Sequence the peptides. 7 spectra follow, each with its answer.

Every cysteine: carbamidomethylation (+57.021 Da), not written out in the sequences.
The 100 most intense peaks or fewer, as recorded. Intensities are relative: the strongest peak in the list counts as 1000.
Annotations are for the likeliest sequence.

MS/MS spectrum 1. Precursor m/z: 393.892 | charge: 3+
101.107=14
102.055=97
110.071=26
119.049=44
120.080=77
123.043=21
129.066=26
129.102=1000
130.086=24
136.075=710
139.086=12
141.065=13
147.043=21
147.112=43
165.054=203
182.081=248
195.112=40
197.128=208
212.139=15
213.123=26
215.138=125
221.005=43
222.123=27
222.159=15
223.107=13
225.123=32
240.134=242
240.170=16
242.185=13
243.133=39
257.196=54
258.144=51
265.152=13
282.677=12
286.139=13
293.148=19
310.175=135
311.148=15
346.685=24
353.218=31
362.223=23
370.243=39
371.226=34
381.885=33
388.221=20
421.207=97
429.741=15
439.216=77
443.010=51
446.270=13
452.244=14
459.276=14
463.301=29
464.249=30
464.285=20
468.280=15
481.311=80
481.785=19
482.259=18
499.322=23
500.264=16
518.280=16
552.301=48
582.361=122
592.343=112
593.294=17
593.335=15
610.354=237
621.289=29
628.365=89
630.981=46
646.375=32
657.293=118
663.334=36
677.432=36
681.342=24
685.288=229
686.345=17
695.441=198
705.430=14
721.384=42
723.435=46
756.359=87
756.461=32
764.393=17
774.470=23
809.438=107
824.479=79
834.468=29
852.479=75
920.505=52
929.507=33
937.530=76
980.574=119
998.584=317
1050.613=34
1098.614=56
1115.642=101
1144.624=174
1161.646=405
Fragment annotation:
- y1, 182.081
- y2, 310.175
- y3, 439.216
- y4, 552.301
- y5, 681.342
- y6, 809.438
- y7, 937.530
- y8, 1050.613
- b2, 243.133
- b3, 371.226
- b4, 499.322
- b5, 628.365
- b8, 998.584
- y2-NH3, 293.148
- y3-H2O, 421.207
- y5-H2O, 663.334
- y7-NH3, 920.505
- b2-H2O, 225.123
- b3-H2O, 353.218
- b4-H2O, 481.311
- b5-H2O, 610.354
- b6-H2O, 723.435
- b6-H2O 2+, 362.223
- b7-H2O, 852.479
- b8-H2O, 980.574
- a1, 102.055
- a2, 215.138
- Imm-K, 101.107
- Imm-Y, 136.075
Candidates, best first: {"ELKKELEKY": "almost certain, 99%"}
Intensity explained: 39%
Bond coverage: 8 of 8
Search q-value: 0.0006
Residues the ladder does not order: none

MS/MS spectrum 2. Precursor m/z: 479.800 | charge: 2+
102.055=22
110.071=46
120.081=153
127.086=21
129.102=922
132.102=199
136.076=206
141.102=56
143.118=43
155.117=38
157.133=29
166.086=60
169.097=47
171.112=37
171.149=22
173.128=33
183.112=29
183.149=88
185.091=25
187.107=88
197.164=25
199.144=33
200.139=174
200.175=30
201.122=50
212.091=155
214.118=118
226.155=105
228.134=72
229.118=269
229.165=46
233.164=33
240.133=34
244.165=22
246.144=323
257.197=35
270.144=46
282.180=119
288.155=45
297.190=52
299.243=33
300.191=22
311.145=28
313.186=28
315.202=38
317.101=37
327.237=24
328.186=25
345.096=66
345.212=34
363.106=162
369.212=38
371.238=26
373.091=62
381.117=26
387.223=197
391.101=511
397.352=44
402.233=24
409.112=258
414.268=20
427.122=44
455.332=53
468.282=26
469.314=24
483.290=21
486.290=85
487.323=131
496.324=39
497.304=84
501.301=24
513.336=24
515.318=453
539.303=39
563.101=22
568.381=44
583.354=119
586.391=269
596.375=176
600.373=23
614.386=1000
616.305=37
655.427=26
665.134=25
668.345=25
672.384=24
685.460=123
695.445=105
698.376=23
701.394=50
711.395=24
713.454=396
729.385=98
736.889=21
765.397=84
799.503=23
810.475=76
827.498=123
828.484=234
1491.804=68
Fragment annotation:
- y1, 132.102
- y2, 246.144
- y3, 345.212
- b3, 315.202
- b4, 402.233
- b5, 515.318
- b6, 614.386
- b7, 713.454
- b8, 827.498
- y2-H2O, 228.134
- y2-NH3, 229.118
- y3-NH3, 328.186
- b3-H2O, 297.190
- b5-H2O, 497.304
- b6-H2O, 596.375
- b7-H2O, 695.445
- b8-NH3, 810.475
- a2, 200.175
- a5, 487.323
- a6, 586.391
- a7, 685.460
- a8, 799.503
- internal SSI-H2O, 270.144
- internal SIV-H2O, 282.180
- internal SSI, 288.155
- internal SIV, 300.191
- internal VVN, 313.186
- internal VSSI, 387.223
Candidates, best first: {"KVSSIVVNI": "almost certain, 99%"}
Intensity explained: 45%
Bond coverage: 6 of 8
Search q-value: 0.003
Residues the ladder does not order: K1-S3

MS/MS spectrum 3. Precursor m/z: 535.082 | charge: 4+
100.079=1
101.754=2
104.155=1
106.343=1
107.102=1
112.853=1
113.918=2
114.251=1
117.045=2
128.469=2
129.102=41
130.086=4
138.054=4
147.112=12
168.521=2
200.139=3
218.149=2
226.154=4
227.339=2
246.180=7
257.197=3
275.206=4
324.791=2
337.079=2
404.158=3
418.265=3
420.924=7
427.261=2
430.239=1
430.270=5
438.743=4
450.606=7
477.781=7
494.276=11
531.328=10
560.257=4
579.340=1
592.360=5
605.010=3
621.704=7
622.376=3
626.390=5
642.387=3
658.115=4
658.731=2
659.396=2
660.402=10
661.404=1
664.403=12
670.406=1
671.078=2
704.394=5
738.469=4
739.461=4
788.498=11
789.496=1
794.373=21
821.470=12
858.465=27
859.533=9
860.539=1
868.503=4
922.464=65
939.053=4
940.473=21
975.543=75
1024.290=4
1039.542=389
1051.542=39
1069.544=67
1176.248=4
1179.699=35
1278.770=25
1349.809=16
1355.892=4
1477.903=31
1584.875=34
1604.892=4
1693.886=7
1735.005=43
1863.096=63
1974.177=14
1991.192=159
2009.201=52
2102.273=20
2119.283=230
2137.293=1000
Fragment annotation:
- y1, 147.112
- y2, 275.206
- y5, 660.402
- y6, 788.498
- y7, 859.533
- y7 2+, 430.270
- b8 2+, 427.261
- b9 2+, 477.781
- b11, 1179.699
- b12, 1278.770
- b13, 1349.809
- b13 3+, 450.606
- b14, 1477.903
- b14 2+, 739.461
- b16, 1735.005
- b17, 1863.096
- b17 3+, 621.704
- b18, 1991.192
- b18 3+, 664.403
- y1-H2O, 129.102
- y1-NH3, 130.086
- y2-H2O, 257.197
- y5-H2O, 642.387
- b18-NH3, 1974.177
- prec, 2137.293
- y5 iso1, 661.404
- y6 iso1, 789.496
- y7 iso1, 860.539
Candidates, best first: {"RAGKVRGQTPKVAKQEKKK": "highly likely, 90%"}
Intensity explained: 56%
Bond coverage: 9 of 18
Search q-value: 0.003
Residues the ladder does not order: R1-Q8, P10-K11, Q15-E16

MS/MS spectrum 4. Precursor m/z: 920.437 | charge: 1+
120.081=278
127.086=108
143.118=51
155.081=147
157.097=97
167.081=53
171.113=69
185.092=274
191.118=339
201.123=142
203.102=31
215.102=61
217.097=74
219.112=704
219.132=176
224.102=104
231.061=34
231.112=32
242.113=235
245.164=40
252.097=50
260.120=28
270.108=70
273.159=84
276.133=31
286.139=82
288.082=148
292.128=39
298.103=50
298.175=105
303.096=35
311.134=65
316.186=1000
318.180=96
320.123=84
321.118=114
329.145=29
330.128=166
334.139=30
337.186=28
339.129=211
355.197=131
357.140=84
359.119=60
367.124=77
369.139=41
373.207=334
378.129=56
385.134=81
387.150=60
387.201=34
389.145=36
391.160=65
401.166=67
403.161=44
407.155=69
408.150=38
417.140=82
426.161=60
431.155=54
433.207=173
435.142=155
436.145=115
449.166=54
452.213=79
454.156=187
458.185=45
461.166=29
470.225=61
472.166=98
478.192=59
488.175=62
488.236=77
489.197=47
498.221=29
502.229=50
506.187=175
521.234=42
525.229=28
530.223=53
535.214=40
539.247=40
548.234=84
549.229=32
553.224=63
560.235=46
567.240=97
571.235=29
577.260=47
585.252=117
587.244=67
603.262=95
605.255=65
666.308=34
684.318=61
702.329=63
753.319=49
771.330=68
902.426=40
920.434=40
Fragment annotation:
- y2, 219.132
- y3, 316.186
- y4, 373.207
- y5, 488.236
- y6, 603.262
- y7, 702.329
- b2, 219.112
- b3, 318.180
- b4, 433.207
- b5, 548.234
- b6, 605.255
- y2-H2O, 201.123
- y3-H2O, 298.175
- y4-H2O, 355.197
- y5-H2O, 470.225
- y6-H2O, 585.252
- y7-H2O, 684.318
- b5-H2O, 530.223
- b6-H2O, 587.244
- b8-H2O, 771.330
- a2, 191.118
- a6, 577.260
- prec-H2O, 902.426
- prec, 920.434
- internal GP-CO, 127.086
- internal AV-CO, 143.118
- internal GP, 155.081
- internal PS-CO, 157.097
- internal PS-H2O, 167.081
- internal AV, 171.113
- internal PS, 185.092
- internal VD, 215.102
- internal GPS-H2O, 224.102
- internal DD, 231.061
- internal GPS, 242.113
- internal DGP, 270.108
- internal AVD, 286.139
- internal DDG, 288.082
- internal VDD, 330.128
- internal DGPS, 357.140
- internal DDGP, 385.134
- internal VDDG, 387.150
- internal AVDD, 401.166
- Imm-F, 120.081
Candidates, best first: {"FAVDDGPSL": "highly likely, 90%", "FAVDDGPTV": "less likely, 10%"}
Another sequence also explains some of the peaks.
Intensity explained: 65%
Bond coverage: 6 of 8
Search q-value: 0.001
Residues the ladder does not order: F1-A2, S8-L9

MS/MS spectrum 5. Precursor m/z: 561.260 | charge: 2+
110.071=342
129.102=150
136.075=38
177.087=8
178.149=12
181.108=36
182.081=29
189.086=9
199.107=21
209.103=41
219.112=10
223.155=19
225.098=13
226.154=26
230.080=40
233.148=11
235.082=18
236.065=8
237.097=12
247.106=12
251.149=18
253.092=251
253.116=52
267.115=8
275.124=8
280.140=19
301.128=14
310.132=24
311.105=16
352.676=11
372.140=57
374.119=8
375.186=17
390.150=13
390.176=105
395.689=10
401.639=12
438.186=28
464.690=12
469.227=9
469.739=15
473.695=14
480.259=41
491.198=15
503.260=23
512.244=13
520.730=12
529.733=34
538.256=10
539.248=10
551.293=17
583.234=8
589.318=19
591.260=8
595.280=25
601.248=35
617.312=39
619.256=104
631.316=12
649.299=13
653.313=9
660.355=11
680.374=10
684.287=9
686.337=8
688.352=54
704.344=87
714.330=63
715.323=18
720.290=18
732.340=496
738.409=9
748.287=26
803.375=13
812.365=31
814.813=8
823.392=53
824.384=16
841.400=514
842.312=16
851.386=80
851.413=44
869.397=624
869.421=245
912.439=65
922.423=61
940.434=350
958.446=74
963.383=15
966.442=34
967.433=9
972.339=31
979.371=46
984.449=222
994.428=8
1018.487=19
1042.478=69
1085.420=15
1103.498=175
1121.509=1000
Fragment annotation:
- y1, 182.081
- y2, 253.116
- y3, 390.176
- y4, 503.260
- y5, 631.316
- y7, 869.421
- y8, 984.449
- b2, 253.092
- b3, 390.150
- b4, 491.198
- b5, 619.256
- b5 2+, 310.132
- b6, 732.340
- b7, 869.397
- b8, 940.434
- y7-H2O, 851.413
- y8-H2O, 966.442
- b2-H2O, 235.082
- b3-H2O, 372.140
- b4-H2O 2+, 237.097
- b5-H2O, 601.248
- b5-H2O 2+, 301.128
- b6-H2O, 714.330
- b7-H2O, 851.386
- b8-H2O, 922.423
- a2, 225.098
- a5, 591.260
- a6, 704.344
- a7, 841.400
- a8, 912.439
- prec, 1121.509
- internal HA-CO, 181.108
- internal HA, 209.103
- internal LH-CO, 223.155
- internal LH, 251.149
- Imm-H, 110.071
- Imm-Y, 136.075
Candidates, best first: {"HDHTQLHAY": "almost certain, 99%"}
Intensity explained: 77%
Bond coverage: 8 of 8
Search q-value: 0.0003
Residues the ladder does not order: none

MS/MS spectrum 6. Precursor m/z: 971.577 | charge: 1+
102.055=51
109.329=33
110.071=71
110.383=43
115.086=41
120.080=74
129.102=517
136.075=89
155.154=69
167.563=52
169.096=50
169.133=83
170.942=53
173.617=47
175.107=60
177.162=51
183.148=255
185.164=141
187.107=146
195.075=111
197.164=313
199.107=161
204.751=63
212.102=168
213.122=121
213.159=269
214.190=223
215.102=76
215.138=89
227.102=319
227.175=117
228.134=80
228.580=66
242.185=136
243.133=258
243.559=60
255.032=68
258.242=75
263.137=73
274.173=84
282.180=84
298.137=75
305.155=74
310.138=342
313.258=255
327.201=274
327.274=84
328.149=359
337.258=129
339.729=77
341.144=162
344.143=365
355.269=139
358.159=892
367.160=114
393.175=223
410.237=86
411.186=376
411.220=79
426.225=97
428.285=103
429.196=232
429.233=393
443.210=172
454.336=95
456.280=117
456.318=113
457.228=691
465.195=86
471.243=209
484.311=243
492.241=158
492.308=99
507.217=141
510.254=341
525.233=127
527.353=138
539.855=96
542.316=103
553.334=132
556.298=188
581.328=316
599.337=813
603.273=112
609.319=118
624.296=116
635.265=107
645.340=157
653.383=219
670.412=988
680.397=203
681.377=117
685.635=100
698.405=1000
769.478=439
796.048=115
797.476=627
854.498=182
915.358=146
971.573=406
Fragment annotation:
- y2, 175.107
- y3, 274.173
- b2, 242.185
- b3, 355.269
- b4, 484.311
- b5, 599.337
- b6, 698.405
- b7, 797.476
- b8, 854.498
- b5-H2O, 581.328
- b6-H2O, 680.397
- b6-NH3, 681.377
- a2, 214.190
- a3, 327.274
- a4, 456.318
- a6, 670.412
- a7, 769.478
- prec, 971.573
- internal EDV, 344.143
- internal LED, 358.159
- internal EDVV, 443.210
- internal LEDV, 457.228
- internal ILED, 471.243
- Imm-E, 102.055
Candidates, best first: {"KILEDVVGV": "almost certain, 99%"}
Intensity explained: 44%
Bond coverage: 7 of 8
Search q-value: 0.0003
Residues the ladder does not order: K1-I2

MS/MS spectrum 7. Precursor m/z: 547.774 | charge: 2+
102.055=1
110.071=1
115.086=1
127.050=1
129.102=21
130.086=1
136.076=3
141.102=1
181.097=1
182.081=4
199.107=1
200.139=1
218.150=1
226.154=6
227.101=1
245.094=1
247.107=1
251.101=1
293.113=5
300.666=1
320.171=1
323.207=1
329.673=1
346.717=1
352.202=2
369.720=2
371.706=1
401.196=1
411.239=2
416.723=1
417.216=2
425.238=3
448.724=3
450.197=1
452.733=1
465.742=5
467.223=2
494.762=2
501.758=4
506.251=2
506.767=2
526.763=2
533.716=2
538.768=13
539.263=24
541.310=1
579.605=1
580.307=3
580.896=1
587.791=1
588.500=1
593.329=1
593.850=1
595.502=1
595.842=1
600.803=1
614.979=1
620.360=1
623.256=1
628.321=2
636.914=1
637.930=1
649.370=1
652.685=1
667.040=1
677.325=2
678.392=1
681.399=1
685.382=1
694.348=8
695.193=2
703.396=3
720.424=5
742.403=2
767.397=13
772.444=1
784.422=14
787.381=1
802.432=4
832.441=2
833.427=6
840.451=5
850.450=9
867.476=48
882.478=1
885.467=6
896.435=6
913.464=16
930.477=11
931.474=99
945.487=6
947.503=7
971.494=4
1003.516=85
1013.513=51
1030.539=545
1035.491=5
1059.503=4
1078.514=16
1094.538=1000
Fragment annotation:
- y1, 182.081
- y3, 467.223
- y4, 580.307
- y5, 694.348
- y6, 850.450
- y7, 947.503
- b2, 245.094
- b3, 401.196
- b5, 628.321
- b6, 784.422
- b7, 913.464
- y2-H2O, 293.113
- y3-NH3, 450.197
- y5-NH3, 677.325
- y6-H2O, 832.441
- y6-NH3, 833.427
- y6-H2O 2+, 416.723
- y6-NH3 2+, 417.216
- y7-NH3, 930.477
- y7-NH3 2+, 465.742
- b2-CH4SO, 181.097
- b6-CH4SO, 720.424
- b6-NH3, 767.397
- b7-NH3, 896.435
- b7-NH3 2+, 448.724
- a7, 885.467
- prec-H2O 2+, 538.768
- prec-NH3 2+, 539.263
- prec, 1094.538
- Imm-E, 102.055
- Imm-Y, 136.076
Candidates, best first: {"M(ox)PRNLREY": "highly likely, 90%"}
Intensity explained: 55%
Bond coverage: 7 of 7
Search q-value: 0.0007
Residues the ladder does not order: none

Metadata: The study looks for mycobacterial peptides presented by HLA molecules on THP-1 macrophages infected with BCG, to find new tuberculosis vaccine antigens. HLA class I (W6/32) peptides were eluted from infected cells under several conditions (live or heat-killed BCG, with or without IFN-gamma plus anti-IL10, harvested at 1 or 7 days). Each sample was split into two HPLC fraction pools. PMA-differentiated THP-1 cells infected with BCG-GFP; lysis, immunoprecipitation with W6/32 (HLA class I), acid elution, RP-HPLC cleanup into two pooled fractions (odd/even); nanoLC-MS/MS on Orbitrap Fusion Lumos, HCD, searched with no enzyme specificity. Undigested sample; no protease applied. Mass spectrometer used: Orbitrap Fusion Lumos.